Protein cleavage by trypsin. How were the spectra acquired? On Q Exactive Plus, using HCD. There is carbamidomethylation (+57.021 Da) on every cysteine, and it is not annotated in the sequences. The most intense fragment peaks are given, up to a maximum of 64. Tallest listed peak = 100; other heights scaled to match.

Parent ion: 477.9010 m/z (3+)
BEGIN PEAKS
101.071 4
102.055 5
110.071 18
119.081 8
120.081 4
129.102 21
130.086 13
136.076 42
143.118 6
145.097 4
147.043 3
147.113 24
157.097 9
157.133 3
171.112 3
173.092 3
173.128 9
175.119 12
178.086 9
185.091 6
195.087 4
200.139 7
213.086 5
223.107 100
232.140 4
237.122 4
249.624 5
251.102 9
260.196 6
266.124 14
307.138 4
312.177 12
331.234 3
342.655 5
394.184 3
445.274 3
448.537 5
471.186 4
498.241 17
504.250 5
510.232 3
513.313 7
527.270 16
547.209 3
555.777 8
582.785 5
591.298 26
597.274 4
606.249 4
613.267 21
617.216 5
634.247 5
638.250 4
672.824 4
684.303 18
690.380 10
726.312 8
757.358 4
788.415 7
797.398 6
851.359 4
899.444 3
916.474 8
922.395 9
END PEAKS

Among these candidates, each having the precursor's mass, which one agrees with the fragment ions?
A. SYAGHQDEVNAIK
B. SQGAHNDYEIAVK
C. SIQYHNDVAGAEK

Answer: A
The matched b and y ions number 11 for A, 2 for B and 2 for C.

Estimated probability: 0.99
Peaks accounted for: 147.113 [y1] | 260.196 [y2] | 331.234 [y3] | 445.274 [y4] | 788.415 [y7] | 916.474 [y8] | 527.270 [y9++] | 555.777 [y10++] | 591.298 [y11++] | 672.824 [y12++] | 251.102 [b2] | 129.102 [y1-H2O] | 130.086 [y1-NH3] | 899.444 [y8-NH3] | 582.785 [y11-NH3++] | 223.107 [a2] | 195.087 [internal GH] | 266.124 [internal HQ] | 394.184 [internal AGHQ] | 101.071 [immonium Q] | 102.055 [immonium E] | 110.071 [immonium H] | 136.076 [immonium Y]